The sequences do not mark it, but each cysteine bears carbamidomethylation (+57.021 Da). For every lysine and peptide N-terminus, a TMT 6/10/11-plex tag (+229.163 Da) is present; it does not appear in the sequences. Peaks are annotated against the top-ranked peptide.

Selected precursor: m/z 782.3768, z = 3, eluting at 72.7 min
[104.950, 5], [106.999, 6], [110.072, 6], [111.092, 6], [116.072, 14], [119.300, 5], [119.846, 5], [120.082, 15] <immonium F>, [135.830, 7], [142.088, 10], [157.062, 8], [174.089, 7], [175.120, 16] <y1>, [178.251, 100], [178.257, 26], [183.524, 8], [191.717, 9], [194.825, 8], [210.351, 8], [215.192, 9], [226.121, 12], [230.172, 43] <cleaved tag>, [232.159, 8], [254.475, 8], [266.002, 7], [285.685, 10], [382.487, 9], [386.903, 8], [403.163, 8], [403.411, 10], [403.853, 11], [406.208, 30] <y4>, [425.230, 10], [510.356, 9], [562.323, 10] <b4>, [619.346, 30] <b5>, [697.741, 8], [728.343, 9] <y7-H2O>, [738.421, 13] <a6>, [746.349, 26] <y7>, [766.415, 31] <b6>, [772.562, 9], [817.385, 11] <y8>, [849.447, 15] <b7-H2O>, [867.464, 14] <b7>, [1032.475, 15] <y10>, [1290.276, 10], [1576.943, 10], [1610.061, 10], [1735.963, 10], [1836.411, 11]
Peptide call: GFGAGFTSNSSANTAPQDSGSR (highly likely, 90%)
Modifications: only the fixed ones
Error: +8.6 ppm
Bonds covered: 9 of 21
Protein match: DUF4349 domain-containing protein (Dhaf_2837, B8FXE2)
Measured neutral mass: 2344.109 Da

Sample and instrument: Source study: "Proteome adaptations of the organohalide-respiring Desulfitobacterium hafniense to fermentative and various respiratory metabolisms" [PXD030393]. The sample originates from Desulfitobacterium hafniense DCB-2. Sample conditions: strain: DCB-2; material: cells; extract: OFF-Gel peptide fraction; fraction: 05. The digestion used trypsin. Fragmentation was carried out by HCD, with Orbitrap Fusion Lumos as the instrument.